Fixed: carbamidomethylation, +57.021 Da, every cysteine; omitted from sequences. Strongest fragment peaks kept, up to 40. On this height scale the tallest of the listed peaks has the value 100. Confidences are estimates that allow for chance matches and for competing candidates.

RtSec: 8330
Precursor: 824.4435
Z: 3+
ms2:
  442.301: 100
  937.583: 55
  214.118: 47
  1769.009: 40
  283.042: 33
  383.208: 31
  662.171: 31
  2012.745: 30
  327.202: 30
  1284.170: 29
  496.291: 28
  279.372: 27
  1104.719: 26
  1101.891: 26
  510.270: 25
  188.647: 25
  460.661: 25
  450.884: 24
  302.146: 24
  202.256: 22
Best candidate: VNLGVGAYRTDDCLPWVLPVVK, probability 60%
Observed mass: 2470.309 Da
Peak identities: [(214.118, "b2"), (327.202, "b3"), (383.208, "int PWV"), (442.301, "y4"), (496.291, "int LPWV"), (937.583, "y8")]

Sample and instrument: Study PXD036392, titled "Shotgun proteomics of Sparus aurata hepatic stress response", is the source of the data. The sample was taken from Sparus aurata. Conditions of this sample: material: liver; trial: net handling; time: 45 days. Proteins were digested with trypsin. For these measurements the instrument was Q Exactive.